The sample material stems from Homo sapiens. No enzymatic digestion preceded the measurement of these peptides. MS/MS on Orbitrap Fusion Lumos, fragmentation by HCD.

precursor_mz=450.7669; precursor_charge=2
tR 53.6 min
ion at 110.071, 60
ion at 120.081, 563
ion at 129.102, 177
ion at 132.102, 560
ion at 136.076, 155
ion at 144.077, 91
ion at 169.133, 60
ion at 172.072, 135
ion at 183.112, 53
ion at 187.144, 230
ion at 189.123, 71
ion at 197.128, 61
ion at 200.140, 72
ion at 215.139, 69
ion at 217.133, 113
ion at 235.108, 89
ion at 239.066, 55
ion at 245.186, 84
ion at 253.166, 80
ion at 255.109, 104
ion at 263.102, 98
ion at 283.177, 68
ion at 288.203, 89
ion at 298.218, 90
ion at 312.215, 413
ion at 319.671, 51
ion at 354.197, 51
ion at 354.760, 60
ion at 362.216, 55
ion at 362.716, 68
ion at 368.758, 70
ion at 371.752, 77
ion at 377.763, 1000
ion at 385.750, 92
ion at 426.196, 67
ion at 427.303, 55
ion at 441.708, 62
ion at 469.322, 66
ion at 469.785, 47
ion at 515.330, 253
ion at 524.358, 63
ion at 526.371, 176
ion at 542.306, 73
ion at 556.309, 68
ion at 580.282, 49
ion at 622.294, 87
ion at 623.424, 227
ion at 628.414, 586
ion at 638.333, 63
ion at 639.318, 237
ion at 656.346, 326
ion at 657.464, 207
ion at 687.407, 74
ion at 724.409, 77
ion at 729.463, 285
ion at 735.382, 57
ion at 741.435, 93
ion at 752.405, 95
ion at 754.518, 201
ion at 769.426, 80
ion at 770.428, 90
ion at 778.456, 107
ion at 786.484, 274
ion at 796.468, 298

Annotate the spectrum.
{"y1": 132.102, "a2": 144.077, "b2": 172.072, "y2": 245.186, "b3-H2O": 255.109, "b6-H2O^2": 319.671, "y4": 515.330, "b5": 542.306, "y5": 628.414, "b6-H2O": 638.333, "b6-NH3": 639.318, "b6": 656.346, "y6": 729.463, "a7": 741.435, "b7-NH3": 752.405, "b7": 769.426, "y7": 786.484}

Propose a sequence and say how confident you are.
NGTIRNIL, 99%

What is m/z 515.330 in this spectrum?
That peak, m/z 515.330, is y4: the last 4 residues (RNIL), charge 1+.

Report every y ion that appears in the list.
y1, y2, y4, y5, y6 and y7.